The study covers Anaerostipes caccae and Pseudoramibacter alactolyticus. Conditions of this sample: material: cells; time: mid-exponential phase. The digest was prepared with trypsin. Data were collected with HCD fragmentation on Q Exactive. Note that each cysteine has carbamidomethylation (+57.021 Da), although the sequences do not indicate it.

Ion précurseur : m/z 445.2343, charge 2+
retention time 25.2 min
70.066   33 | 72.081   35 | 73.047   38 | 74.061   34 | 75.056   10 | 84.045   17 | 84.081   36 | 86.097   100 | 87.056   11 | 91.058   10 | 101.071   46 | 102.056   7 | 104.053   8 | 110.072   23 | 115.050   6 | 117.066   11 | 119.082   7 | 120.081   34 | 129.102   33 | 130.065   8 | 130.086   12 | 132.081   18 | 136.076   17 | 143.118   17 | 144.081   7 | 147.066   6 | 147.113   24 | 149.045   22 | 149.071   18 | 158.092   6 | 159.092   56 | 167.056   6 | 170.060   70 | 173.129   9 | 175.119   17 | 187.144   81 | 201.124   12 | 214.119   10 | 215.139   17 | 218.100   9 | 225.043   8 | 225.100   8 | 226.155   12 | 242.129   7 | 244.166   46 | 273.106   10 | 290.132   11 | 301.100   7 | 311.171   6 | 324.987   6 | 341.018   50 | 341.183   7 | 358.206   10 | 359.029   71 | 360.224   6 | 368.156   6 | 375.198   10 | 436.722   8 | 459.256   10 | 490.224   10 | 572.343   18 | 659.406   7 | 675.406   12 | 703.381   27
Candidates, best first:
#1 WMLTNPK, very high
Elemental formula: C41H64N10O10S
Precursor error: +1.4 ppm
Matched intensity: 38%
Bonds covered: 6 of 6
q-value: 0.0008
Protein match: Uracil-DNA glycosylase (ung, B0MIJ6)
Organism: Anaerostipes caccae
Observed mass: 888.454 Da
Order taken from the database: none
Assigned peaks:
m/z 147.113: y1
m/z 244.166: y2
m/z 358.206: y3
m/z 459.256: y4
m/z 572.343: y5
m/z 703.381: y6
m/z 129.102: y1-H2O
m/z 130.086: y1-NH3
m/z 226.155: y2-H2O
m/z 341.183: y3-NH3
m/z 290.132: a2
m/z 436.722: prec-NH3^2
m/z 70.066: imm. P
m/z 74.061: imm. T
m/z 84.081: imm. K-NH3
m/z 86.097: imm. L/I
m/z 87.056: imm. N
m/z 104.053: imm. M
m/z 159.092: imm. W